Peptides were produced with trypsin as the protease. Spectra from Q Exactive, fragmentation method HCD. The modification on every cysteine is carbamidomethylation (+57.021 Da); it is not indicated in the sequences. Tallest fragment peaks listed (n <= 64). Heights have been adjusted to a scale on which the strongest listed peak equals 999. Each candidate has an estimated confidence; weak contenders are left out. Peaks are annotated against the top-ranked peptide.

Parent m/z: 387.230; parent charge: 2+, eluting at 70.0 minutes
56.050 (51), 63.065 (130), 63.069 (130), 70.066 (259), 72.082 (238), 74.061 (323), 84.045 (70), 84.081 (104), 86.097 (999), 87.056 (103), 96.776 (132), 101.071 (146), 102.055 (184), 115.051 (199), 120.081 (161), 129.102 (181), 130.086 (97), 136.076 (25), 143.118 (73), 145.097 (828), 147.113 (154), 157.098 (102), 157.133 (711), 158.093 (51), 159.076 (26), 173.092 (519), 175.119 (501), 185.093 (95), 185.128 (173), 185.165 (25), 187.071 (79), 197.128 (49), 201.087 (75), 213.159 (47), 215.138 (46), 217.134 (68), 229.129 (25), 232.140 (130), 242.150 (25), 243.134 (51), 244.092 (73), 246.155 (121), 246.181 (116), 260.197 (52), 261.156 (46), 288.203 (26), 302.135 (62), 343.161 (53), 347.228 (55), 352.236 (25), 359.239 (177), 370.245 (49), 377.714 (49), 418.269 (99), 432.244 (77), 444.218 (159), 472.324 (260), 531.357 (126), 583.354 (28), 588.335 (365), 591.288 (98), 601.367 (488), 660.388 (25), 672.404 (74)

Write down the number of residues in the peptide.
Residue count: 7.

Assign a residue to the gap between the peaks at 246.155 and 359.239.
Taking the difference yields 113.084, in agreement with leucine or isoleucine (L/I), residue mass 113.084.

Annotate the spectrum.
y1 = 175.119; y2 = 246.155; y3 = 359.239; y4 = 472.324; y5 = 601.367; y6 = 672.404; b2 = 173.092; b3 = 302.135; y1-17 = 158.093; y2-17 = 229.129; y5-18 = 583.354; a1 = 74.061; a2 = 145.097; LA-28 internal = 157.133; LA internal = 185.128; AE internal = 201.087; EL-28 internal = 215.138; EL internal = 243.134; imm E-18 = 84.045; imm L/I = 86.097; imm E = 102.055

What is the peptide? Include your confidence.
TAELLAR
Match probability: 99%
Runners-up: none

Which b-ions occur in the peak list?
b2 and b3.

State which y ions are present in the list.
y1, y2, y3, y4, y5 and y6.

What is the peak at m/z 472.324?
m/z 472.324 corresponds to y4, i.e. the last 4 residues (LLAR), charge 1+.

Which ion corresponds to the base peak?
For m/z 86.097, the assignment is imm L/I: the immonium ion of leucine or isoleucine.